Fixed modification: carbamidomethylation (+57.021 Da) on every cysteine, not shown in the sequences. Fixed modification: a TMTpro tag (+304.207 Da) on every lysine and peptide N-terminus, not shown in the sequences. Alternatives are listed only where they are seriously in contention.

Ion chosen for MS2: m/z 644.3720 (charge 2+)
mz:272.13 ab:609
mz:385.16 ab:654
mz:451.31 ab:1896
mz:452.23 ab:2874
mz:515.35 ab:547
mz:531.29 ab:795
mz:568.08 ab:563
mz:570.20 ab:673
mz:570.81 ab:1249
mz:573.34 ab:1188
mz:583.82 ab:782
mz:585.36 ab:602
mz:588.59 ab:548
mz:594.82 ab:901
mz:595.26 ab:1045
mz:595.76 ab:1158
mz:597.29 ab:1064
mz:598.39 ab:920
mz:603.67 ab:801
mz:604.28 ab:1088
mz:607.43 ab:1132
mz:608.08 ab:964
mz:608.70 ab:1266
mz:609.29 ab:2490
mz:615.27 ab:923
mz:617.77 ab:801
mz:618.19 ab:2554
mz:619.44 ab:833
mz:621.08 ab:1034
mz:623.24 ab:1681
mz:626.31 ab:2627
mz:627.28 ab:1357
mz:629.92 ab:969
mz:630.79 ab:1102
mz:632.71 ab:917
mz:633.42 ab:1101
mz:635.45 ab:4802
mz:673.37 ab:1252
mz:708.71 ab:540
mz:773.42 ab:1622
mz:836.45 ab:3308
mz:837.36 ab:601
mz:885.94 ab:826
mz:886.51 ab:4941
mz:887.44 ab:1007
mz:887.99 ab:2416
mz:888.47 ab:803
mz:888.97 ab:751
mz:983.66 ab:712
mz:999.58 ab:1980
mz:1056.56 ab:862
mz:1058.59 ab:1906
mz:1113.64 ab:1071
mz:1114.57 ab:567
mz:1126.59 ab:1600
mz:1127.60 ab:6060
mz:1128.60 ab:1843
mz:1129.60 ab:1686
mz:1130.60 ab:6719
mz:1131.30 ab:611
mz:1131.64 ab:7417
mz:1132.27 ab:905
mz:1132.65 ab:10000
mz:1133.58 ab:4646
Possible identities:
  FYSALLGGR	99%
Modifications: only the fixed ones
Formula: C54[13C]7H95N13[15N]2O15
Error: -1.0 ppm
Share of listed intensity explained: 25%
Backbone bonds with an ion: 7 of 8
Neutral mass: 1286.729 Da
Explained peaks: {"y3-NH3": 272.13, "y4-NH3": 385.16, "b1": 452.23, "y5": 515.35, "b2-H2O": 597.29, "b2": 615.27, "parent-H2O^2": 635.45, "y7": 673.37, "b4": 773.42, "y8": 836.45, "y8 13C": 837.36, "b5": 886.51, "b5 13C": 887.44, "b6": 999.58, "b7": 1056.56, "b8": 1113.64, "b8 13C": 1114.57}

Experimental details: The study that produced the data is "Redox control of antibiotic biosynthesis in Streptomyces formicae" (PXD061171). The sample under study is from Streptomyces formicae. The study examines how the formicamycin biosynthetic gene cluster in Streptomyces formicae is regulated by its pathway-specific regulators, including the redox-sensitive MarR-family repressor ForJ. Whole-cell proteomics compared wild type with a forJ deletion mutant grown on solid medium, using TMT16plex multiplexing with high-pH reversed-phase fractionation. Conditions of this sample: material: whole-cell biomass; medium: SFM agar; time: 5 days growth. Digestion protease: trypsin. Acquisition: CID on Orbitrap Eclipse. Low-resolution MS/MS; allow 0.5 m/z on fragment masses.